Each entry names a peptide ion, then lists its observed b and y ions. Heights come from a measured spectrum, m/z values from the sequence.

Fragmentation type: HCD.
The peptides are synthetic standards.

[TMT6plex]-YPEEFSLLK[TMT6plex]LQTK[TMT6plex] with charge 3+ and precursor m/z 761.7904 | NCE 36
ion 376.276: 31 (y1); ion 393.234: 61 (b1); ion 477.323: 14 (y2); ion 490.286: 1 (b2); ion 538.366: 11 (y5++); ion 594.908: 8 (y6++); ion 605.382: 16 (y3); ion 619.329: 5 (b3); ion 651.450: 4 (y7++); ion 694.966: 7 (y8++);
ion 718.466: 21 (y4); ion 748.371: 8 (b4); ion 768.500: 10 (y9++); ion 783.453: 23 (b9++); ion 833.021: 10 (y10++); ion 839.995: 9 (b10++); ion 895.440: 4 (b5); ion 904.024: 7 (b11++); ion 946.069: 100 (y12++); ion 954.548: 3 (b12++);
ion 982.472: 6 (b6); ion 1075.724: 9 (y5); ion 1095.556: 4 (b7); ion 1188.808: 5 (y6); ion 1208.640: 4 (b8); ion 1301.892: 2 (y7); ion 1388.924: 3 (y8)

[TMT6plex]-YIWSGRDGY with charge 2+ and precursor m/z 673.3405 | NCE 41
ion 182.081: 21 (y1); ion 239.103: 8 (y2); ion 354.130: 4 (y3); ion 393.234: 100 (b1); ion 496.779: 6 (b6++); ion 506.318: 71 (b2); ion 510.231: 4 (y4); ion 554.293: 7 (b7++); ion 567.252: 11 (y5); ion 582.804: 2 (b8++);
ion 654.284: 14 (y6); ion 692.397: 23 (b3); ion 779.429: 14 (b4); ion 836.450: 10 (b5); ion 840.363: 18 (y7); ion 953.448: 23 (y8)

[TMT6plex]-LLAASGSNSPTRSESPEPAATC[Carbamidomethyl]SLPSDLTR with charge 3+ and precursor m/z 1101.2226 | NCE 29
ion 343.254: 67 (b1); ion 389.251: 100 (y3); ion 456.338: 67 (b2); ion 527.375: 33 (b3); ion 688.362: 33 (y6); ion 800.928: 67 (b14++); ion 957.492: 100 (b17++); ion 1352.628: 33 (y26++); ion 1388.146: 33 (y27++); ion 1388.684: 100 (y13);
ion 1423.665: 33 (y28++); ion 1480.207: 67 (y29++)

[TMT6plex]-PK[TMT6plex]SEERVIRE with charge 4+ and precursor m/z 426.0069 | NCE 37
ion 148.060: 14 (y1); ion 304.162: 16 (y2); ion 336.711: 95 (y5++); ion 342.744: 24 (b2++); ion 386.260: 42 (b3++); ion 395.905: 32 (b6+++); ion 401.233: 81 (y6++); ion 417.246: 47 (y3); ion 428.927: 7 (b7+++); ion 450.781: 85 (b4++);
ion 466.622: 21 (b8+++); ion 515.303: 98 (b5++); ion 516.314: 100 (y4)

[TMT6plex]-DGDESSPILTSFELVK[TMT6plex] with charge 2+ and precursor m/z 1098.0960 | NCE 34
ion 345.197: 39 (b1); ion 376.276: 100 (y1); ion 402.219: 6 (b2); ion 475.344: 35 (y2); ion 517.246: 84 (b3); ion 588.428: 33 (y3); ion 646.288: 34 (b4); ion 717.471: 16 (y4); ion 733.320: 33 (b5); ion 820.352: 65 (b6);
ion 864.539: 16 (y5); ion 917.405: 6 (b7); ion 951.571: 31 (y6); ion 1030.489: 45 (b8); ion 1052.619: 33 (y7); ion 1143.573: 36 (b9); ion 1165.703: 28 (y8); ion 1244.621: 17 (b10); ion 1278.787: 3 (y9); ion 1331.653: 7 (b11);
ion 1375.840: 44 (y10); ion 1462.872: 13 (y11); ion 1478.721: 6 (b12); ion 1549.904: 8 (y12); ion 1607.764: 13 (b13); ion 1678.946: 12 (y13); ion 1720.848: 6 (b14); ion 1819.916: 6 (b15); ion 1850.995: 5 (y15)

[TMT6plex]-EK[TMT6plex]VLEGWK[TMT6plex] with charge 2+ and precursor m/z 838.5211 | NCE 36
ion 359.213: 31 (b1); ion 376.276: 100 (y1); ion 464.815: 4 (b4++); ion 529.337: 9 (b5++); ion 557.847: 7 (b6++); ion 562.355: 22 (y2); ion 619.377: 73 (y3); ion 650.887: 4 (b7++); ion 659.418: 44 (y7++); ion 716.471: 91 (b2);
ion 748.419: 30 (y4); ion 815.539: 49 (b3); ion 861.503: 39 (y5); ion 928.623: 43 (b4); ion 960.572: 28 (y6); ion 1057.666: 77 (b5); ion 1114.687: 33 (b6); ion 1300.767: 25 (b7); ion 1317.829: 17 (y7)

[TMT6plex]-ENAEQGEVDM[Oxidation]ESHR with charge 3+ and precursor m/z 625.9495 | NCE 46
ion 175.119: 51 (y1); ion 312.178: 13 (y2); ion 338.148: 1 (y5++); ion 359.213: 36 (b1); ion 395.661: 2 (y6++); ion 399.210: 30 (y3); ion 473.256: 100 (b2); ion 528.253: 16 (y4); ion 538.227: 2 (y9++); ion 544.293: 96 (b3);
ion 673.335: 78 (b4); ion 675.288: 4 (y5); ion 790.315: 7 (y6); ion 801.394: 16 (b5); ion 858.415: 18 (b6); ion 889.383: 2 (y7); ion 987.458: 8 (b7)

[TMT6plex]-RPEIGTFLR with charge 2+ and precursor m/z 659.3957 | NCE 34
ion 175.119: 100 (y1); ion 288.203: 7 (y2); ion 363.229: 1 (b4++); ion 386.271: 93 (b1); ion 391.740: 1 (b5++); ion 435.271: 5 (y3); ion 442.264: 7 (b6++); ion 466.764: 2 (y8++); ion 483.324: 2 (b2); ion 515.798: 20 (b7++);
ion 536.319: 2 (y4); ion 572.340: 27 (b8++); ion 593.341: 6 (y5); ion 612.367: 20 (b3); ion 706.425: 28 (y6); ion 725.451: 2 (b4); ion 782.472: 2 (b5); ion 835.467: 2 (y7); ion 883.520: 4 (b6); ion 932.520: 89 (y8);
ion 1030.588: 9 (b7); ion 1143.672: 21 (b8)

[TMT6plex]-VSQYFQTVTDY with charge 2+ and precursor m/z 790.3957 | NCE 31
ion 182.081: 17 (y1); ion 297.108: 15 (y2); ion 329.239: 36 (b1); ion 398.156: 15 (y3); ion 416.271: 4 (b2); ion 544.329: 28 (b3); ion 707.393: 100 (b4); ion 854.461: 94 (b5); ion 982.520: 77 (b6); ion 1083.567: 53 (b7);
ion 1182.636: 29 (b8); ion 1398.710: 8 (b10)

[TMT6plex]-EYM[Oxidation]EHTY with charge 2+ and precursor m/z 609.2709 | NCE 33
ion 182.081: 9 (y1); ion 283.129: 35 (y2); ion 359.213: 8 (b1); ion 420.188: 14 (y3); ion 468.210: 100 (b5++); ion 518.734: 87 (b6++); ion 522.276: 8 (b2); ion 549.230: 1 (y4); ion 669.312: 13 (b3); ion 798.354: 45 (b4);
ion 935.413: 14 (b5)

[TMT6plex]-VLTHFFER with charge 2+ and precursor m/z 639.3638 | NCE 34
ion 175.119: 100 (y1); ion 304.162: 13 (y2); ion 329.239: 55 (b1); ion 340.718: 36 (b4++); ion 414.252: 32 (b5++); ion 442.323: 23 (b2); ion 451.230: 11 (y3); ion 487.787: 13 (b6++); ion 543.370: 26 (b3); ion 552.308: 21 (b7++);
ion 598.298: 8 (y4); ion 680.429: 28 (b4); ion 735.357: 13 (y5); ion 827.498: 21 (b5); ion 836.405: 26 (y6); ion 949.489: 52 (y7); ion 1103.609: 28 (b7)

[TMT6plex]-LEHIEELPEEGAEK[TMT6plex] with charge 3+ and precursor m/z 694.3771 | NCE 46
ion 305.182: 40 (b3++); ion 343.254: 20 (b1); ion 361.724: 7 (b4++); ion 376.276: 23 (y1); ion 426.245: 15 (b5++); ion 472.297: 100 (b2); ion 490.766: 5 (b6++); ion 505.318: 13 (y2); ion 576.355: 6 (y3); ion 609.356: 100 (b3);
ion 633.377: 18 (y4); ion 722.440: 10 (b4); ion 762.419: 10 (y5); ion 851.482: 12 (b5); ion 891.462: 5 (y6); ion 980.525: 5 (b6); ion 988.515: 5 (y7)

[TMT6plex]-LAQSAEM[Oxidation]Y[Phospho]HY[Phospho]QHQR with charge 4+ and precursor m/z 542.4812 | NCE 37
ion 175.119: 39 (y1); ion 220.622: 3 (y3++); ion 303.178: 17 (y2); ion 343.254: 65 (b1); ion 414.291: 100 (b2); ion 440.236: 16 (y3); ion 474.695: 18 (y6++); ion 542.350: 27 (b3); ion 568.295: 9 (y4); ion 596.210: 22 (y7++);
ion 629.382: 27 (b4); ion 669.728: 15 (y8++); ion 700.419: 7 (b5); ion 811.325: 17 (y5); ion 813.284: 7 (y11++); ion 948.384: 7 (y6)

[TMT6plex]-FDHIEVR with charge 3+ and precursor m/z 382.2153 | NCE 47
ion 175.119: 100 (y1); ion 274.187: 79 (y2); ion 315.166: 2 (b3++); ion 327.190: 1 (y5++); ion 377.239: 37 (b1); ion 403.230: 22 (y3); ion 492.266: 91 (b2); ion 516.314: 9 (y4); ion 629.324: 3 (b3); ion 653.373: 1 (y5)